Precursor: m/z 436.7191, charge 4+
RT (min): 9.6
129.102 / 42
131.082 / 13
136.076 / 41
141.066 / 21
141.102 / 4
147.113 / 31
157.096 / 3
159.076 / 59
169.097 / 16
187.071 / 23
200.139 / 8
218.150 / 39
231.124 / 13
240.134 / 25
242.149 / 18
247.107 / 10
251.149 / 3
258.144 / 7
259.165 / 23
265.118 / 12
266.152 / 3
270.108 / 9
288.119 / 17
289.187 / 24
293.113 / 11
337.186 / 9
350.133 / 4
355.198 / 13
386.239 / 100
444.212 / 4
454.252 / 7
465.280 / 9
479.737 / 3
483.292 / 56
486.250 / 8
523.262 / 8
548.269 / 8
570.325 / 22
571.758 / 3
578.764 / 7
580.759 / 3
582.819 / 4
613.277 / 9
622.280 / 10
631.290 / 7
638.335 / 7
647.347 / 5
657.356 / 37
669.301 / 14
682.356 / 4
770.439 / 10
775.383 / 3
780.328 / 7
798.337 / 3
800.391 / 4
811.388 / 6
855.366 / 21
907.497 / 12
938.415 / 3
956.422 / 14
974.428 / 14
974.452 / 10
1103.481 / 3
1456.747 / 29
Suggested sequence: TGEYEEKHLSSPPAAK - very strong
Modified residues: none; Elemental formula: C76H118N20O27; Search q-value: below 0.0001; From protein: Calcium-binding protein cnx1 (SMACR_04852, A0A8S8ZU24); Position in protein: 203-218; Protein's organism: Sordaria macrospora; Measured neutral mass: 1742.847 Da
What each peak is: y1-H2O 129.102 | a2 131.082 | imm(Y) 136.076 | b2-H2O 141.066 | int PA-CO 141.102 | y1 147.113 | b2 159.076 | int PA 169.097 | int GE 187.071 | y2-H2O 200.139 | y2 218.150 | int PAA 240.134 | y5^2 242.149 | int HL 251.149 | int EK 258.144 | int EY-CO 265.118 | int PPA 266.152 | b3-H2O 270.108 | b3 288.119 | y3 289.187 | int EY 293.113 | int PPAA 337.186 | int GEY 350.133 | y4 386.239 | y9^2 454.252 | y5 483.292 | y13^3 486.250 | y15^3 548.269 | y6 570.325 | b10-H2O^2 578.764 | y11^2 582.819 | b11-H2O^2 622.280 | b11^2 631.290 | y12-H2O^2 638.335 | y12^2 647.347 | y7 657.356 | y8 770.439 | y9 907.497 | b8 974.428 | y13 1456.747

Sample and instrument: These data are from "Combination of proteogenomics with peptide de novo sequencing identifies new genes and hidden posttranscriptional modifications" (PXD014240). The sample material stems from Sordaria macrospora. Experimental condition: strain: R19027 (wild type); genotype: wild type; genome: PRJNA391581; material: mycelium; time: 7 days; medium: BMM liquid medium; method: trypsin digestion, pH 8. The peptides result from digestion with trypsin.